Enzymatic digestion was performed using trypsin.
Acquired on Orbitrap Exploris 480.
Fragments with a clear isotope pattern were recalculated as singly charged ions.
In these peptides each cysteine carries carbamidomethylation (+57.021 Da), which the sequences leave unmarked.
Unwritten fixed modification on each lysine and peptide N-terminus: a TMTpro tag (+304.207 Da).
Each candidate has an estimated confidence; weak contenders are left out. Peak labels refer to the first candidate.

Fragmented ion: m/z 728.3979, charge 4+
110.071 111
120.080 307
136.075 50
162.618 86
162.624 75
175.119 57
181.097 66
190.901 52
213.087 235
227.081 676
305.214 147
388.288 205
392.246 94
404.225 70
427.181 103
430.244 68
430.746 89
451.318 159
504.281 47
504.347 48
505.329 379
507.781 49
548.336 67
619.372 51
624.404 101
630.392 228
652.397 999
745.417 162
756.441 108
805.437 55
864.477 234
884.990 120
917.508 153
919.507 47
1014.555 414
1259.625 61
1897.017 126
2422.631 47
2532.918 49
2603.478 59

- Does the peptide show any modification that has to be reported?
  Modifications to report: none.

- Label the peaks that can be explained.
  120.080 (imm F) | 175.119 (y1) | 213.087 (int(PD)) | 305.214 (whole tag) | 392.246 (b1) | 404.225 (y3) | 427.181 (int(PDVD)) | 504.347 (int(KA)) | 505.329 (b2) | 507.781 (y9++) | 548.336 (int(DK)) | 619.372 (int(DKA)) | 624.404 (a3) | 630.392 (y5) | 652.397 (b3) | 745.417 (y6) | 864.477 (b5) | 917.508 (y8) | 1014.555 (y9) | 1897.017 (b12)

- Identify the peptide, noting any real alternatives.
  SLFPDVDKAADEPTADLLTQR
Certainty: almost certain, 99%

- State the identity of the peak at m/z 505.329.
  The ion b2 gives the peak at m/z 505.329; it corresponds to the first 2 residues (SL), charge 1+.

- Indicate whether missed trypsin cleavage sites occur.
  It contains 1, located after K8.

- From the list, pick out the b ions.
  b1, b2, b3, b5 and b12.